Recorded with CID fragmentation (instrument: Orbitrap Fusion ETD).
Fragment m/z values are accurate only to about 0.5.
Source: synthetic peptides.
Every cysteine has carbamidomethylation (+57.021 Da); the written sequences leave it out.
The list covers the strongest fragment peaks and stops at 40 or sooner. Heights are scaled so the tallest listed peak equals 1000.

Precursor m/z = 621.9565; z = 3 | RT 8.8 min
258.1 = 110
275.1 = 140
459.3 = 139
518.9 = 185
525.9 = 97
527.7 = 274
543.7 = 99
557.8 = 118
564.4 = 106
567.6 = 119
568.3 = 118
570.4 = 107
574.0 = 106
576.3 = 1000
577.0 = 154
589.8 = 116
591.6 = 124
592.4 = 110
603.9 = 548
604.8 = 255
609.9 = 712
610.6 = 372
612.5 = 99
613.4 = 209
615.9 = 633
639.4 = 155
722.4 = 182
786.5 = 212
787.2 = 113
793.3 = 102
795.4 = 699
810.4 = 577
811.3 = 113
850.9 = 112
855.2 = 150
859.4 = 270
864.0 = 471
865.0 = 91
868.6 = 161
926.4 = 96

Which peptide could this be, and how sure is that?
HHNIHTGEKPYECNK (confidence 99%)

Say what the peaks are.
275.1 [b2], 518.9 [b9-18^2], 527.7 [b9^2], 576.3 [b10^2], 613.4 [y10^2], 615.9 [parent-18^3], 639.4 [b5], 722.4 [b12^2 or b6-18], 793.3 [y6-17 or b13-18^2], 795.4 [y13^2], 810.4 [y6], 811.3 [y6 13C], 859.4 [b14^2], 864.0 [y14^2], 926.4 [b8]

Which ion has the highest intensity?
m/z 576.3 is due to b10^2, that is, the first 10 residues (HHNIHTGEKP), charge 2+.

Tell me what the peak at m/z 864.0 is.
The annotation at m/z 864.0 is y14^2, which stands for the last 14 residues (HNIHTGEKPYECNK), charge 2+.

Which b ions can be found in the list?
b2, b5, b8, b9, b10 and b14.

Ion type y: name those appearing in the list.
y6, y10, y13 and y14.